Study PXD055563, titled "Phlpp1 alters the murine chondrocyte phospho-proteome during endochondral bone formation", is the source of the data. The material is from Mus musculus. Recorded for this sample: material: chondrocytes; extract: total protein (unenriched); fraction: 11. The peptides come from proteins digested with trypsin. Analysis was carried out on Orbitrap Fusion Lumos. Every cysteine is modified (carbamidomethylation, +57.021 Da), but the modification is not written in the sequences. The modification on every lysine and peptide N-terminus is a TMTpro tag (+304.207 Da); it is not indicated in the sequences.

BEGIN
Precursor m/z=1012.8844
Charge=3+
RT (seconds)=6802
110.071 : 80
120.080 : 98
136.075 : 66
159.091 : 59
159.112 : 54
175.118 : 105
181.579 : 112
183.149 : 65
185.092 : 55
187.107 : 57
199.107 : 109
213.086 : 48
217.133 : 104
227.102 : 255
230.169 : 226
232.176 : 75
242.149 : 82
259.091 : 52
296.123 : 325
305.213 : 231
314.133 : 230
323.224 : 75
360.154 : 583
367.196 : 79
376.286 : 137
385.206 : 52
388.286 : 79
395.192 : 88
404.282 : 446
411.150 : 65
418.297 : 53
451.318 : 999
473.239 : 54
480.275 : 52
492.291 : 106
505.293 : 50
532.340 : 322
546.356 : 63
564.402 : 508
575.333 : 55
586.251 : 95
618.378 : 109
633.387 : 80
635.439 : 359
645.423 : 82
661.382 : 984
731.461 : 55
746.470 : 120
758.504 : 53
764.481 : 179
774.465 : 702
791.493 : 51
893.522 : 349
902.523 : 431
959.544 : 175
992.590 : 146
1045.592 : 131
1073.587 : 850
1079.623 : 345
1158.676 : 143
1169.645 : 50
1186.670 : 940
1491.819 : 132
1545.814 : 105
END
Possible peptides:
1. VQELQGNLPFDPESVSVEEALK, 99%
Modified residues: only the fixed ones; Molecular formula: C123[13C]14H220N28[15N]4O44; Precursor error: +0.0 ppm; Bonds covered: 16 of 21; Source protein: Elongator complex protein 1 (Elp1, Q7TT37); Protein positions: 859-880; Taxon: Mus musculus; Precursor neutral mass: 3035.631 Da; Residues whose order the peaks leave open: P9-D11, P12-V15
Annotated peaks: 451.32 y1 +K, 564.40 y2 +L, 635.44 y3 +A, 764.48 y4 +E, 893.52 y5 +E, 992.59 y6 +V, 1079.62 y7 +S, 1491.82 y11, 404.28 b1 +V, 532.34 b2 +Q, 661.38 b3 +E, 774.47 b4 +L, 902.52 b5 +Q, 959.54 b6 +G, 1073.59 b7 +N, 1186.67 b8 +L, 1545.81 b11 +PFD, 746.47 y4-H2O, 1169.65 b8-NH3, 376.29 a1, 633.39 a3, 1045.59 a7, 1158.68 a8, 159.11 int(SV-CO), 185.09 int(DP-CO), 187.11 int(SV), 199.11 int(PE-CO), 213.09 int(DP), 227.10 int(PE), 242.15 int(LQ), 259.09 int(EE), 296.12 int(PES-H2O), 314.13 int(PES), 360.15 int(PFD), 473.24 int(LPFD), 586.25 int(PFDPE), 120.08 immonium F, 305.21 intact tag